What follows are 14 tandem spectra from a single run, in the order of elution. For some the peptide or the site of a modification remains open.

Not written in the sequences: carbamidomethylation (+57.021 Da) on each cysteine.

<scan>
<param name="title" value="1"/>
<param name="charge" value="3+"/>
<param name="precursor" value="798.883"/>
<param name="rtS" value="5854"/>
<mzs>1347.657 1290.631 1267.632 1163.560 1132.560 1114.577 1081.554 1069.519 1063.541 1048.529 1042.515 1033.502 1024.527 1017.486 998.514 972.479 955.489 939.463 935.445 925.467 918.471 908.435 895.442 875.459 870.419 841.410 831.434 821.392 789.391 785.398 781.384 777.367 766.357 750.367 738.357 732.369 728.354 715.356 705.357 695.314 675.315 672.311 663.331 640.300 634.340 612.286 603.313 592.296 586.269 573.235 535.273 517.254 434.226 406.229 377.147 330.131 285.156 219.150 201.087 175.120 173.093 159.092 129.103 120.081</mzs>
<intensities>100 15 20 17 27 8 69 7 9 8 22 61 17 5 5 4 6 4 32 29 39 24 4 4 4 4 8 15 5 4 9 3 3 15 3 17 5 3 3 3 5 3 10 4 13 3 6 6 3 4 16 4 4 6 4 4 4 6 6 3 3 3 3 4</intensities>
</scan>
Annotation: none
Peptide matches: no reliable match
A peptide near this m/z would explain some peaks: AEEWGVQYVETSAK/2 at m/z 798.88, with b2+ 201.087, b3+ 330.131, y4+ 406.229, y5+ 535.273, y6+ 634.340, y8+ 925.467, y9+ 1024.527, y10+ 1081.554, y11+ 1267.632

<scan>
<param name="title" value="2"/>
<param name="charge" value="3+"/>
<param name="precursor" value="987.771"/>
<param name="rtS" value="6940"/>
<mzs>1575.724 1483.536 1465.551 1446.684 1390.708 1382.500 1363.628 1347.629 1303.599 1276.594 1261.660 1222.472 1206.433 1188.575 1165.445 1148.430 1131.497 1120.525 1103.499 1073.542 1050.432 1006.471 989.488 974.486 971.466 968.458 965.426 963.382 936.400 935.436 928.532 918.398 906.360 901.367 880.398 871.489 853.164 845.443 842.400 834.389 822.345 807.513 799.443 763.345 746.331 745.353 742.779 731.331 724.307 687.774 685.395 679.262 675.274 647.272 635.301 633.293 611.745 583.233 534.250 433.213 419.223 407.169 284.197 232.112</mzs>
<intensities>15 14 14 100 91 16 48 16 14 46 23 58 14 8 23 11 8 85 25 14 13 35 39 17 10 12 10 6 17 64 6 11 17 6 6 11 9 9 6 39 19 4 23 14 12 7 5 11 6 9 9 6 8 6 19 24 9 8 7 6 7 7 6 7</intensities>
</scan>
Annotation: none
Peptide matches: unidentified
A peptide near this m/z would explain some peaks: CVFMHFNNDGCTLSGVNATAQTDANSK/3 at m/z 987.09, with y4+ 419.223, y5+ 534.250, y6+ 635.301, b5+ 675.274, b6+ 822.345, y9+ 935.436, b8+ 1050.432, y11+ 1120.525, b10+ 1222.472, b11+ 1382.500

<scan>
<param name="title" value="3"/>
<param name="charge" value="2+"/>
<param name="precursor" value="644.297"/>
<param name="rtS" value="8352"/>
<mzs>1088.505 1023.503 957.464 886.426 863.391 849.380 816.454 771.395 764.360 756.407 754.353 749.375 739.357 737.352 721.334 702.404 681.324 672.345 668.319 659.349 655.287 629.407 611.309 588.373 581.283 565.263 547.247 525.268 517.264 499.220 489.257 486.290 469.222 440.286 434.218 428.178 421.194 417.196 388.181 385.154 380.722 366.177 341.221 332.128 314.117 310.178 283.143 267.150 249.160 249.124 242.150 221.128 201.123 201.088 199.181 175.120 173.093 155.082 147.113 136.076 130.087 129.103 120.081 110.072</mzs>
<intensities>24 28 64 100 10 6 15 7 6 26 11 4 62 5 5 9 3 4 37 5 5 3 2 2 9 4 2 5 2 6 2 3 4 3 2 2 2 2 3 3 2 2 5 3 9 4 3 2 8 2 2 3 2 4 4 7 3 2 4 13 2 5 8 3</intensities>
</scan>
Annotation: none
Peptide matches: not identified
A peptide near this m/z would explain some peaks: EAMAFASFQMR/2 at m/z 644.80, with y1+ 175.120, b2+ 201.088, b3+ 332.128, y3+ 434.218, y4+ 581.283, y5+ 668.319, y6+ 739.357, y7+ 886.426, y8+ 957.464, y9+ 1088.505

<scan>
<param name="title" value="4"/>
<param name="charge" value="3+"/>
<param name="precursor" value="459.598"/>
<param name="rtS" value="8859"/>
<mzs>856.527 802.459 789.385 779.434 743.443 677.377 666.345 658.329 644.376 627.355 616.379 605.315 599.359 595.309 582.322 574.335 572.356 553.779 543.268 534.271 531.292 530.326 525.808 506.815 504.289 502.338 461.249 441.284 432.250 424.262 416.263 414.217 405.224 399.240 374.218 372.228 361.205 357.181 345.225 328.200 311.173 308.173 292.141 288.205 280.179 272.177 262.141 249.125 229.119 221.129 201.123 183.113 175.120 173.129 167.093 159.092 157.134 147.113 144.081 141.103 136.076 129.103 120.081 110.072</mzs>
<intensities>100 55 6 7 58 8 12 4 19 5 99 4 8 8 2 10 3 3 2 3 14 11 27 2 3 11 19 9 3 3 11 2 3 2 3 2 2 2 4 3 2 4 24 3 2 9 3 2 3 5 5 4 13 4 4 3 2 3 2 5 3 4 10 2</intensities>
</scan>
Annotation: none
Peptide matches: no confident match

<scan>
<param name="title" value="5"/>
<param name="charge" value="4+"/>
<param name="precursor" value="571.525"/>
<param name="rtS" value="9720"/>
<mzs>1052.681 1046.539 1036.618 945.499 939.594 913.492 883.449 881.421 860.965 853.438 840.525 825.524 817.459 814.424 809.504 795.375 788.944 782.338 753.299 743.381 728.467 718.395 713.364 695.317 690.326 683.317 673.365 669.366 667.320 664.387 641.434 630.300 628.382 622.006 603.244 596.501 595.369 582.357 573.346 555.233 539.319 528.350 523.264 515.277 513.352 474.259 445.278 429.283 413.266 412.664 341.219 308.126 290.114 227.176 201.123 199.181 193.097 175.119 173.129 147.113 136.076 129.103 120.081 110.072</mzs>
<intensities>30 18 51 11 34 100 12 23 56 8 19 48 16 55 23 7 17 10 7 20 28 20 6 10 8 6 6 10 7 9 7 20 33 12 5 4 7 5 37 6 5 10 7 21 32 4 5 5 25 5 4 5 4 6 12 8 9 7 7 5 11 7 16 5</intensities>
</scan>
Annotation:
147.113: y1+ +K
445.278: y4+ +NIA
669.366: y6+ +SH
883.449: y8+ +DV
1046.539: y9+ +Y
129.103: y1-H2O+
201.123: y2-NH3+
753.299: b7-H2O+
110.072: Imm-H
136.076: Imm-Y
Peptide matches:
- QSPDDLDMHVVYDVSHNIAK (confidence 0.65)

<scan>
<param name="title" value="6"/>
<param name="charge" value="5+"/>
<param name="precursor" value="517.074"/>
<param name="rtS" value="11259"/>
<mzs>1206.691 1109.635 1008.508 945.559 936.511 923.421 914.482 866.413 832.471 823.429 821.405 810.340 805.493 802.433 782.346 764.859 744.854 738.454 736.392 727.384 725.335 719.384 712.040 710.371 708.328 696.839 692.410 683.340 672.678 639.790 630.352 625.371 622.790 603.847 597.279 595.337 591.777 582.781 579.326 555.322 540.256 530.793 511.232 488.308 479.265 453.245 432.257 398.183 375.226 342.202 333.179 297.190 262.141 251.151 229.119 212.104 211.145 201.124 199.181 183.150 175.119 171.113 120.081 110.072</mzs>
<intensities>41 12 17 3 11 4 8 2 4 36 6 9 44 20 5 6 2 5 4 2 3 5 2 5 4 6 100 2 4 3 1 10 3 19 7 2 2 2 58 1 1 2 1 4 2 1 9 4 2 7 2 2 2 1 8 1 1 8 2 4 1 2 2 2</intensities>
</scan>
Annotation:
262.141: y2+ +DK
375.226: y3+ +L
488.308: y4+ +L
625.371: y5+ +H
738.454: y6+ +L
1109.635: y10+
555.322: y10++
1206.691: y11+ +P
603.847: y11++
802.433: y14++ +PYH
914.482: y16++ +SH
1008.508: y18++ +GM
672.678: y18+++
710.371: y19+++ +L
823.429: y24+++
171.113: b2+ +LG
453.245: b6+
595.337: y11-NH3++
212.104: internal GGP
342.202: internal LLD
398.183: internal HPY
479.265: internal HLLD
110.072: Imm-H
Peptide matches:
- LGAGGPLGMSHPYHPGSNLLHLLDK (confidence 0.99)
Bond coverage: 13 of 24 | Protein match: Polypyrimidine track-binding protein, putative (BN1205_084070, B9PTG9)

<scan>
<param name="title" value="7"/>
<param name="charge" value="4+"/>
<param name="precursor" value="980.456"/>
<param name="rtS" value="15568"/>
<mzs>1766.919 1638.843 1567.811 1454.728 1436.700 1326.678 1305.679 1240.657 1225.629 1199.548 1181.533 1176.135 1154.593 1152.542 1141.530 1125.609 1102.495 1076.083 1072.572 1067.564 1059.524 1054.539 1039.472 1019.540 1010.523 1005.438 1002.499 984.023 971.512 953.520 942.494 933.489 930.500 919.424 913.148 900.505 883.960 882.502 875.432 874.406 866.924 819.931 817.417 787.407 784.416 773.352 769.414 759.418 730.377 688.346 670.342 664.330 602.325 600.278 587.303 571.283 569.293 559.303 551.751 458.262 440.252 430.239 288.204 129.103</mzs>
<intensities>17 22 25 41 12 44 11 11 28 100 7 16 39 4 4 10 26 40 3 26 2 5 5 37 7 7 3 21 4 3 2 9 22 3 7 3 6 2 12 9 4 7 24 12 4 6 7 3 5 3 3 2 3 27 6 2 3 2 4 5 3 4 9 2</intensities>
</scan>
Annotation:
430.239: y4+
874.406: y10+
1005.438: y11+ +M
1102.495: y12+ +P
551.751: y12++
1199.548: y13+ +P
600.278: y13++
664.330: y14++ +K
1181.533: y13-H2O+
Peptide matches:
- TSTGAIFNNAAQVWNHTFYFSSM(ox)KPPMSGGGGEPTGR (confidence 0.60)
Apparently also in the isolation window: LSKEETVLATVQALQTASHLSQQADLR/3 at m/z 979.86, with y2+ 288.204, b4+ 458.262, b5+ 587.303, y5+ 602.325, y7+ 817.417, b8+ 900.505, y8+ 930.500, y9+ 1067.564, y10+ 1154.593, y11+ 1225.629, y12+ 1326.678, y13+ 1454.728, y14+ 1567.811, y16+ 1766.919

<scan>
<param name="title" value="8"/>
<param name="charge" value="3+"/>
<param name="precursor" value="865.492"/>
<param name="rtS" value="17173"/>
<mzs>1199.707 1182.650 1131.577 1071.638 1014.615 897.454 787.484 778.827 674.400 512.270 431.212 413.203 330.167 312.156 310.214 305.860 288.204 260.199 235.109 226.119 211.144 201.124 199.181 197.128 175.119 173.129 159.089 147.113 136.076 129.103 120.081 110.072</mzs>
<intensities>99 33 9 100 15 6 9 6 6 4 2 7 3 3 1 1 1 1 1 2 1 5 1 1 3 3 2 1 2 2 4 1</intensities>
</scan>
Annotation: none
Peptide matches: no reliable match

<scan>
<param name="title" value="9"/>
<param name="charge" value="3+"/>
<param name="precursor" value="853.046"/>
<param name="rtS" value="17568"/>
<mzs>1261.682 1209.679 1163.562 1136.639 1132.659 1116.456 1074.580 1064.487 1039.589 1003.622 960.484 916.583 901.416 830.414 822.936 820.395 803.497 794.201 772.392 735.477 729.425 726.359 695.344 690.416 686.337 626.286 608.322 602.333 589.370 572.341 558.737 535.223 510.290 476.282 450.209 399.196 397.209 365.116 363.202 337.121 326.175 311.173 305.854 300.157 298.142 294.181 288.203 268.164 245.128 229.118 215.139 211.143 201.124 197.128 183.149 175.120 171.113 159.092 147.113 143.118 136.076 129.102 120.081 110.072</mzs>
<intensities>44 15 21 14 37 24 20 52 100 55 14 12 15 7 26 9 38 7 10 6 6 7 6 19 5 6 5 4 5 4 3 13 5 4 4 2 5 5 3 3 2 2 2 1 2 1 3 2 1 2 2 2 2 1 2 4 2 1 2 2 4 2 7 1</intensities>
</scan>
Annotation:
147.113: y1+ +K
397.209: y3+ +SY
510.290: y4+ +L
772.392: y6+ +DF
901.416: y7+ +E
1064.487: y8+ +Y
1163.562: y9+ +V
1116.456: b11+
558.737: b11++
129.102: y1-H2O+
110.072: Imm-H
120.081: Imm-F
136.076: Imm-Y
Peptide matches:
- DM(ox)M(ox)THGPVSGAFMVYEDFLSYK (confidence 0.85)
Bond coverage: 8 of 21 | Protein match: Cathepsin B (BN1205_002170, B6KHH7)
Apparently also in the isolation window: GLGTDEESILTLLTSR/2 at m/z 852.96, with b2+ 171.113, y1+ 175.120, y3+ 363.202, y4+ 476.282, y5+ 589.370, y6+ 690.416, y7+ 803.497, y8+ 916.583, y9+ 1003.622, y10+ 1132.659

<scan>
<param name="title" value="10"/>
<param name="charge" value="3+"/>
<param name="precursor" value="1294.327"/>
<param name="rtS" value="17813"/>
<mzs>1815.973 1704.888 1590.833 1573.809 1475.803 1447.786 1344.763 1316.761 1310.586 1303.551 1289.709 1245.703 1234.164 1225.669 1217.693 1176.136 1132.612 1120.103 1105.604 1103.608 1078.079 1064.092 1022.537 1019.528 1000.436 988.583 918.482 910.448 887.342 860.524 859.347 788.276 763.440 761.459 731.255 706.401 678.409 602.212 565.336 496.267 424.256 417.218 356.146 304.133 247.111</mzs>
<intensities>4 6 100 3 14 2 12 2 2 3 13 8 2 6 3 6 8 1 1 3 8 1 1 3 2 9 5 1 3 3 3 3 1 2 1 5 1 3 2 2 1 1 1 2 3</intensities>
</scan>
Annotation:
247.111: y2+ +PM
304.133: y3+ +G
417.218: y4+ +L
1303.551: y12+
496.267: b5+
706.401: b7+ +PL
918.482: b9+ +PD
1019.528: b10+ +T
1132.612: b11+ +I
1245.703: b12+ +I
1344.763: b13+ +V
1475.803: b14+ +M
1590.833: b15+ +D
1815.973: b17+ +PK
1078.079: b20++ +PEI
1176.136: b22++ +PV
1225.669: b23++ +V
1289.709: b24++ +Q
1573.809: b15-NH3+
678.409: a7+
1217.693: a12+
1316.761: a13+
356.146: internal PEE
424.256: internal PVVQ
565.336: internal PKPEI
602.212: internal PEEMD
731.255: internal PEEMDE
Peptide matches:
- RGPANPLPDTIIVMDPKPEIPVVQPEEMDEGVLGPM (confidence 0.90)
Bond coverage: 17 of 35

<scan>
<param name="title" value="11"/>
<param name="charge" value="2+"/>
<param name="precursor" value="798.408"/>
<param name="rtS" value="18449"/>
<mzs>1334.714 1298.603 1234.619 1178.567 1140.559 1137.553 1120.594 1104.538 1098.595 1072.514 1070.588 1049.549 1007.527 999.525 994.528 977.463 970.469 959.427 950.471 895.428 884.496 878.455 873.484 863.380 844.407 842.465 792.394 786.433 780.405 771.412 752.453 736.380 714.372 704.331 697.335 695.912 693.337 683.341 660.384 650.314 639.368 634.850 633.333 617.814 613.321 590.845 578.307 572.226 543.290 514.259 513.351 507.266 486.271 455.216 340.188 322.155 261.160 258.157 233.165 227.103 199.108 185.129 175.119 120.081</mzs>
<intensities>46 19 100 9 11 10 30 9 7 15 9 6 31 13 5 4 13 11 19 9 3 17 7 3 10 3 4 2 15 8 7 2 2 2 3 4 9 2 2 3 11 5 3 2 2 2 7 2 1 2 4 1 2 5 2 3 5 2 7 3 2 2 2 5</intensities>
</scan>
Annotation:
175.119: y1+ +R
322.155: y2+ +M(ox)
697.335: y5+ +FID
844.407: y6+ +F
959.427: y7+ +D
1072.514: y8+ +L
1298.603: y10+ +PE
185.129: b2+ +AL
258.157: y2-CH4SO+
486.271: y4-CH4SO+
633.333: y5-CH4SO+
780.405: y6-CH4SO+
895.428: y7-CH4SO+
1137.553: y9-CH4SO+
1234.619: y10-CH4SO+
120.081: Imm-F
Peptide matches:
- ALIPELDFFIDM(ox)R (confidence 0.80)

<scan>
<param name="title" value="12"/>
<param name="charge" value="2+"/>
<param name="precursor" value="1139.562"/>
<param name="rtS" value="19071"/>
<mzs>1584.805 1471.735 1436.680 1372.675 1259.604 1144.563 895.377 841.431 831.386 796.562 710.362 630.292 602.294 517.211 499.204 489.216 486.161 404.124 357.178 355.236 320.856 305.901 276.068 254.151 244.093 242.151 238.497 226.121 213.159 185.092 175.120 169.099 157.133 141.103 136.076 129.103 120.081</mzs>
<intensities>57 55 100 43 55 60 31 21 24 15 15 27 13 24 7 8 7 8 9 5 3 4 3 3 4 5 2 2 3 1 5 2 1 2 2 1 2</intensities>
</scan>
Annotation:
175.120: y1+ +R
1436.680: y13+
517.211: b5+
630.292: b6+ +I
1144.563: y11-CH4SO+
1372.675: y13-CH4SO+
499.204: b5-H2O+
489.216: a5+
242.151: internal GAI
244.093: internal DGA
355.236: internal GAII
357.178: internal DGAI
404.124: internal CDGA
Peptide matches:
- LCDGAIIVIDALEGVM(ox)SNTDR (confidence 0.70)

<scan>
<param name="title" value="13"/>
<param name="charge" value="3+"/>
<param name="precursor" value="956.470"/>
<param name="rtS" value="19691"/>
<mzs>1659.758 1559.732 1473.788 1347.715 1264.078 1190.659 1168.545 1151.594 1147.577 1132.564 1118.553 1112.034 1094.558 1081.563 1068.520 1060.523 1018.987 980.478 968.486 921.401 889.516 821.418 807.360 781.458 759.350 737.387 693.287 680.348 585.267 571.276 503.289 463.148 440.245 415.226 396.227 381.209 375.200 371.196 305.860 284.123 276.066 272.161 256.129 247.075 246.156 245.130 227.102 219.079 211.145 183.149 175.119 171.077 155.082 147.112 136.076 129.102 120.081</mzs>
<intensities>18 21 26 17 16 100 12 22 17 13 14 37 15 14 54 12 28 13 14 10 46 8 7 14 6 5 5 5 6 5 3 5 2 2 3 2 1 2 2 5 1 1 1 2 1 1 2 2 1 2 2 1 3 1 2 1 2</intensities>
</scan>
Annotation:
175.119: y1+ +R
571.276: y4+ +MHQ
821.418: y6+ +HL
968.486: y7+ +F
1081.563: y8+ +I
1018.987: y16++
1068.520: y17++ +V
247.075: b2+ +DM
463.148: b4+ +TD
1559.732: y12-NH3+
219.079: a2+
120.081: Imm-F
Peptide matches:
- DMTDLGVVSLEMETHQIFHLMHQR (confidence 0.90)
Bond coverage: 9 of 23 | Protein match: Phosphorylase family protein (BN1205_094720, A0A0F7V4E5)

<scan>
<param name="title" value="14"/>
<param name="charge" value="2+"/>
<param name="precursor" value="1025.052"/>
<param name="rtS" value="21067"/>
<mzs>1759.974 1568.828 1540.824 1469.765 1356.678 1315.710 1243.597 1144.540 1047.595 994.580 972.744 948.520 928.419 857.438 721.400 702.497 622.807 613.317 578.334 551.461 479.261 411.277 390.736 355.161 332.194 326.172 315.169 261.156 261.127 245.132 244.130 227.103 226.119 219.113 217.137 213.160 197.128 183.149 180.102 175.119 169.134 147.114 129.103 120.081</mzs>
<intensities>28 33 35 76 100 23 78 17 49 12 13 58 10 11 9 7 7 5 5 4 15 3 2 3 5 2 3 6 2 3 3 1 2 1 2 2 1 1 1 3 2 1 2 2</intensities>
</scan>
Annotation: none
Peptide matches: no peptide assigned
A peptide near this m/z would explain some peaks: MLAEDELRDAVLLVFANK/2 at m/z 1024.05, with y1+ 147.114, b2+ 245.132, y2+ 261.156, y3+ 332.194, y4+ 479.261, y5+ 578.334, b11+ 1243.597, b12+ 1356.678, b13+ 1469.765, b14+ 1568.828

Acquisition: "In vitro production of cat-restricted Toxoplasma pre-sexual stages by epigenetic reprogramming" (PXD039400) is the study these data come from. The study covers Homo sapiens and Toxoplasma gondii RH. The sample was digested using trypsin. Which instrument? Q Exactive HF.